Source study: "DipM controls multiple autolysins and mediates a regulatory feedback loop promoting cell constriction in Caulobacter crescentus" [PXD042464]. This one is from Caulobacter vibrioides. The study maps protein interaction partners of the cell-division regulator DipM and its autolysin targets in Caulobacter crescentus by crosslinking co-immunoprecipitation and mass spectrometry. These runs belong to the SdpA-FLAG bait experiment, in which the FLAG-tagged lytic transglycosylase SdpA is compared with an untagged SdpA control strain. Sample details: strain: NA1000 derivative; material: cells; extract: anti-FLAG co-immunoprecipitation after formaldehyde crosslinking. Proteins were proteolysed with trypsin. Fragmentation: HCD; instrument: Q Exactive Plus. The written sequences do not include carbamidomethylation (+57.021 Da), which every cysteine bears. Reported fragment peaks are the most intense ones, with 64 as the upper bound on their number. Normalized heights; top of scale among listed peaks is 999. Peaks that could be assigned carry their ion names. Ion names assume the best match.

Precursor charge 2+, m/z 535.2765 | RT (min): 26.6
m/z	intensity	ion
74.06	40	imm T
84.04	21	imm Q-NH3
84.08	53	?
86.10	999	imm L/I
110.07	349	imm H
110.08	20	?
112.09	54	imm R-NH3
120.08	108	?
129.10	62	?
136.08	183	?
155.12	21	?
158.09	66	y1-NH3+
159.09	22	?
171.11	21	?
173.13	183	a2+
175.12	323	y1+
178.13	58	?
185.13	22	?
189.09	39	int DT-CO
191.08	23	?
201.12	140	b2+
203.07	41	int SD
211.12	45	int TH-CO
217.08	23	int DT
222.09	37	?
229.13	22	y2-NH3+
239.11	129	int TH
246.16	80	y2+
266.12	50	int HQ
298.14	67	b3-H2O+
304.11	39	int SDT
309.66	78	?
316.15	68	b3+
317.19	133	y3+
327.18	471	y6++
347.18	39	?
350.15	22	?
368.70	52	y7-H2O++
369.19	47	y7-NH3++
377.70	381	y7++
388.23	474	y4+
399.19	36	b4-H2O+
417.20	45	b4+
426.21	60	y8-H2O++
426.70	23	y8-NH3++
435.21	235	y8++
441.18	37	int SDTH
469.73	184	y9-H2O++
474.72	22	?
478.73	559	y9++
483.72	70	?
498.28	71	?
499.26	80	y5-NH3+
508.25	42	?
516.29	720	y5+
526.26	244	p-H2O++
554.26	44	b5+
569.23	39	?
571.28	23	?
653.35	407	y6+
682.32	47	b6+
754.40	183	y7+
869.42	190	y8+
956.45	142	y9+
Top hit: LSDTHQAAAR
Assignment confidence: very likely
Calculated mass: 1068.5312 Da
Share of listed intensity explained: 88%
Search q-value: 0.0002
Measured neutral mass: 1068.538 Da
Peptide ends: one end was not made by the enzyme
Order not shown by the fragments: none